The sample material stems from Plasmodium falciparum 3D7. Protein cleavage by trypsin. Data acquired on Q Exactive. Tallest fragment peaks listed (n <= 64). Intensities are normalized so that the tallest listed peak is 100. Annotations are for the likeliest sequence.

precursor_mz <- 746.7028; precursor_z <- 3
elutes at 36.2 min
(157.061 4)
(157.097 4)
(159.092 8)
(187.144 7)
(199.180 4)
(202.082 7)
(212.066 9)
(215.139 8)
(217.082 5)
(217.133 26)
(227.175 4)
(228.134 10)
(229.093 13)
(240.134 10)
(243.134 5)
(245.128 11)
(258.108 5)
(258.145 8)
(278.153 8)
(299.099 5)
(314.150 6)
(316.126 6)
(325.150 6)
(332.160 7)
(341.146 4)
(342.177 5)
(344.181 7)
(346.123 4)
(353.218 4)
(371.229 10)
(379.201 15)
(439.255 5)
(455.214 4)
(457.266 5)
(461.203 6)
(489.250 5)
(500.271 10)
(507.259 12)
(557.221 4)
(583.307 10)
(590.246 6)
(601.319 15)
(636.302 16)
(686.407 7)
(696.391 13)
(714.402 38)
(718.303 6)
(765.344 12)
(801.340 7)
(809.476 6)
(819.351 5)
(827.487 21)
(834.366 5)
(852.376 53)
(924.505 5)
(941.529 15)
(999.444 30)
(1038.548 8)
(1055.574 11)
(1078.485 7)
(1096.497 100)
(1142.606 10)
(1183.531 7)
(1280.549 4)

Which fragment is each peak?
278.153 y2 | 379.201 y3 | 507.259 y4 | 636.302 y5 | 765.344 y6 | 852.376 y7 | 999.444 y8 | 1096.497 y9 | 1183.531 y10 | 258.145 b2 | 371.229 b3 | 500.271 b4 | 601.319 b5 | 714.402 b6 | 827.487 b7 | 941.529 b8 | 1055.574 b9 | 1142.606 b10 | 489.250 y4-H2O | 245.128 y4-H2O^2 | 834.366 y7-H2O | 1078.485 y9-H2O | 1280.549 y11-NH3 | 240.134 b2-H2O | 353.218 b3-H2O | 583.307 b5-H2O | 696.391 b6-H2O | 809.476 b7-H2O | 924.505 b8-NH3 | 1038.548 b9-NH3 | 686.407 a6 | 187.144 internal-TI-CO | 199.180 internal-IL-CO | 202.082 internal-NS | 215.139 internal-TI | 217.082 internal-SE | 227.175 internal-IL | 228.134 internal-LN | 229.093 internal-NN | 243.134 internal-EL | 258.108 internal-EQ | 314.150 internal-SPF-H2O | 316.126 internal-NNS | 332.160 internal-SPF | 342.177 internal-LNN | 344.181 internal-LET | 346.123 internal-SEE | 457.266 internal-LETI | 461.203 internal-PFSE | 590.246 internal-PFSEE | 718.303 internal-PFSEEQ

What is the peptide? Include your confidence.
KELETILNNSPFSEEQTMK
Certainty: 99%

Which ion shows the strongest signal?
mz=1096.497; ion=y9; description=the last 9 residues (PFSEEQTMK), charge 1+

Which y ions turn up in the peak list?
y2, y3, y4, y5, y6, y7, y8, y9 and y10.

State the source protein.
High molecular weight rhoptry protein 2 (RhopH2, C0H571), residues 1009 to 1027.